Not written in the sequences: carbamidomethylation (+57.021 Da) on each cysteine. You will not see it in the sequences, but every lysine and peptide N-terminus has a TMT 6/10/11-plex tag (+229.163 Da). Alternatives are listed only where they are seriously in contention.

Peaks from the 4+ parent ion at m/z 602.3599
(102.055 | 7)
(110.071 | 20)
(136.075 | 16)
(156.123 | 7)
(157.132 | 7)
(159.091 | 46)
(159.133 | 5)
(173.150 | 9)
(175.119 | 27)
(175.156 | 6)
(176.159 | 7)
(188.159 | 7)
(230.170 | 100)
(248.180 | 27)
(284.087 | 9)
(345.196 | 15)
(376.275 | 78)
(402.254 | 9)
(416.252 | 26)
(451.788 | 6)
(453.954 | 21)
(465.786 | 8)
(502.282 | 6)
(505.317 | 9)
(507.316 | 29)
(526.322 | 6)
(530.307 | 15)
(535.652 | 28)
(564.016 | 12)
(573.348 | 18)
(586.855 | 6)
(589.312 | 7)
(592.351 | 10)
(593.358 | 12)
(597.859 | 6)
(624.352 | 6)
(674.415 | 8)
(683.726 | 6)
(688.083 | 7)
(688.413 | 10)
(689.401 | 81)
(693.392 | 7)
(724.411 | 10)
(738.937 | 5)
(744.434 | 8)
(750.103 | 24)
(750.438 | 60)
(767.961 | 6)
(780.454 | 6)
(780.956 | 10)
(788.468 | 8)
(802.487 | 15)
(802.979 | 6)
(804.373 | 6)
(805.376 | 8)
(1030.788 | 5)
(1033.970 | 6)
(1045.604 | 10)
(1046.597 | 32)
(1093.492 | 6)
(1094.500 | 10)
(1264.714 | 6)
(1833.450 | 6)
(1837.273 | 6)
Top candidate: DKEVESTKLPSEK
Reliability: very strong, 99%
Elemental formula: C95[13C]16H188N20[15N]4O33
Error: -3.5 ppm
Share of listed intensity explained: 46%
Bond coverage: 10 of 12
Protein match: Biorientation of chromosomes in cell division protein 1-like 1 (Bod1l, E9Q6J5)
Position in protein: 364-376
Organism: Mus musculus
Neutral mass: 2405.410 Da
Fragment annotation: {"cleaved tag": 230.170, "y(4)": 689.401, "y(1)": 376.275, "b(8) 3+": 535.652, "b(3) 2+": 416.252, "b(9) 3+": 573.348, "y(5)": 802.487, "b(1)": 345.196, "b(5) 2+": 530.307, "y(3)": 592.351, "y(12) 3+ 13C": 688.413, "y(2)": 505.317, "y(8) 2+": 674.415, "y(10) 2+": 788.468, "b(4) 2+": 465.786, "y(12) 3+": 688.083, "imm. E": 102.055, "parent-H2O 4+": 597.859, "b(8) 2+": 802.979, "b(7) 2+": 624.352, "y(9) 2+": 738.937}

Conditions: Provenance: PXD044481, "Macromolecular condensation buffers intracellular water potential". Organism: Mus musculus. Experimental condition: material: primary lung fibroblasts; tmt channels: control, hypoosmotic, hyperosmotic, low temperature, high temperature (duplicates) mixed in one run. enzyme=trypsin. How were the spectra acquired? On Q Exactive, using HCD.